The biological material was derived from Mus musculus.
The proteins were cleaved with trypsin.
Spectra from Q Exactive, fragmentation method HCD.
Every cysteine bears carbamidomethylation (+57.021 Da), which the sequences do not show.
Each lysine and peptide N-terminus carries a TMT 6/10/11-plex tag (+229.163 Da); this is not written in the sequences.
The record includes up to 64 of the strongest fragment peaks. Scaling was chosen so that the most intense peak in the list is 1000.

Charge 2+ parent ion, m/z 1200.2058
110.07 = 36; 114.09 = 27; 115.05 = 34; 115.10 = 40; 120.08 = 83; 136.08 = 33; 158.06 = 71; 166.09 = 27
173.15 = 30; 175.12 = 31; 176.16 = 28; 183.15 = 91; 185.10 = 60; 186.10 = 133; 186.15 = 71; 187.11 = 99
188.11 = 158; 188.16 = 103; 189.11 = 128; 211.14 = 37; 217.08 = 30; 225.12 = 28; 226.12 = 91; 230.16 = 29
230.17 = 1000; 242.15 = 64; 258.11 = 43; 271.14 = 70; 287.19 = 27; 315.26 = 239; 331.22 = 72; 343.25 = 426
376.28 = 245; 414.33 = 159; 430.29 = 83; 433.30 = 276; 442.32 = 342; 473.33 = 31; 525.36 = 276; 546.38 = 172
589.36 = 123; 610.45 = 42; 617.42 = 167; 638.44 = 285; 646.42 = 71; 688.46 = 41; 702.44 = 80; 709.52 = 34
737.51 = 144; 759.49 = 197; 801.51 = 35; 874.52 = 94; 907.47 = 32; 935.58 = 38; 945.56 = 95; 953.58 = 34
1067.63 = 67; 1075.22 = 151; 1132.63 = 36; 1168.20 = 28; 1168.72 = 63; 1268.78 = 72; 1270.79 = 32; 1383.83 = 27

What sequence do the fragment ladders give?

The neutral mass of the precursor (m/z 1200.2058, 2+) is 2398.397 Da.

The y series is read from the C-terminus and starts from water plus a proton (19.018):
y1 376.28: +357.26 = K(+229.16)
y2 433.30: +57.02 = G
y3 546.38: +113.08 = L/I
y4 617.42: +71.04 = A
y5 688.46: +71.04 = A
y6 759.49: +71.03 = A
y7 874.52: +115.03 = D
y8 945.56: +71.04 = A
y? 1268.78: +323.22 = residues not identified by this step
Spacing between the final y ion and MH+: 1130.62 = residues not identified by this step

The b series is read from the N-terminus and starts from a proton (1.007):
b1 343.25: +342.24 = L/I with the terminal +229.16
b2 442.32: +99.07 = V
b3 589.36: +147.04 = M(+15.99)
b4 702.44: +113.08 = L/I
b5 801.51: +99.07 = V

b 801.51 plus y 1268.78 differs from the neutral mass plus two protons by 330.12 = residues not identified by this step

Combined: LVM(ox)LV[330.12 Da][323.22 Da]ADAAALGK. These steps give only the mass of each gap. Mass does not tell L from I, so L stands for either.

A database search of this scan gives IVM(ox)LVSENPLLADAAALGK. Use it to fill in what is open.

330.12 = SEN (calculated 330.118)
323.22 = PLL (calculated 323.221)
Peptide mass: 2398.391 Da (calculated).

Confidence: confident, 99%
Assignments:
| m/z | ion |
|---|---|
| 230.17 | cleaved tag |
| 242.15 | ALG internal |
| 258.11 | ADA internal |
| 315.26 | a1 |
| 343.25 | b1 |
| 376.28 | y1 |
| 414.33 | a2 |
| 433.30 | y2 |
| 442.32 | b2 |
| 525.36 | b3-CH4SO |
| 546.38 | y3 |
| 589.36 | b3 |
| 617.42 | y4 |
| 638.44 | b4-CH4SO |
| 688.46 | y5 |
| 702.44 | b4 |
| 737.51 | b5-CH4SO |
| 759.49 | y6 |
| 801.51 | b5 |
| 874.52 | y7 |
| 945.56 | y8 |
| 953.58 | b7-CH4SO |
| 1067.63 | b8-CH4SO |
| 1168.20 | precursor-CH4SO++ |
| 1268.78 | y11 |